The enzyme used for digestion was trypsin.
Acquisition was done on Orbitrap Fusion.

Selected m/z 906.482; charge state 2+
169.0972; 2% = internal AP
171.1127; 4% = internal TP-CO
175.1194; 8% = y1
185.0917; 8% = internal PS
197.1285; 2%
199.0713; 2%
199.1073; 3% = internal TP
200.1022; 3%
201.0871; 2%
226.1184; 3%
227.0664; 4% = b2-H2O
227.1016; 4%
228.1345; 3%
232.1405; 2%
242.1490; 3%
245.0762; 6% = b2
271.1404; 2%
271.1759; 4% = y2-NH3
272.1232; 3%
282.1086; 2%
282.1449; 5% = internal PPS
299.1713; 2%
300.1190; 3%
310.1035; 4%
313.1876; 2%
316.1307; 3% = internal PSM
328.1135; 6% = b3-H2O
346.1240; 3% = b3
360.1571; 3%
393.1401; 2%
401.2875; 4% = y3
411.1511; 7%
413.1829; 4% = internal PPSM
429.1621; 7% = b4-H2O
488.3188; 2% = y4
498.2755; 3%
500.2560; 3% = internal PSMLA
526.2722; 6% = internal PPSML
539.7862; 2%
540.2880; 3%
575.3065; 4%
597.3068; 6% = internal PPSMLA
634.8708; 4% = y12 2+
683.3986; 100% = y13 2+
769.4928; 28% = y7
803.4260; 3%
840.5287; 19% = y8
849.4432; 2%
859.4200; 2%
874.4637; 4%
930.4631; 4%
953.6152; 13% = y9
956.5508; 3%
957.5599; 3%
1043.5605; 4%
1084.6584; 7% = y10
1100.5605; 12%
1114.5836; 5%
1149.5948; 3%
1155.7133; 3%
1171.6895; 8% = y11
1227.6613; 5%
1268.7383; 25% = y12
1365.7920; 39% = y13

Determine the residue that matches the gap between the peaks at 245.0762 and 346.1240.
Spacing 101.0478 -> threonine (T), residue mass 101.0477.

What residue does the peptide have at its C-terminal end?
That is arginine (R).

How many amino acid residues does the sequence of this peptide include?
Residues: 17.

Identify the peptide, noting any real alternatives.
EDTTPPSMLAPLASLLR 0.99

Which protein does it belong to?
MotA/TolQ/ExbB proton channel family protein (SPO3172, Q5LNN1, Ruegeria pomeroyi), residues 89 to 105.

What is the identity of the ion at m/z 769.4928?
You are looking at y7 at m/z 769.4928, which corresponds to the last 7 residues (PLASLLR), charge 1+.

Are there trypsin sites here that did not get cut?
It has none.

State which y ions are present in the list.
y1, y3, y4, y7, y8, y9, y10, y11, y12 and y13.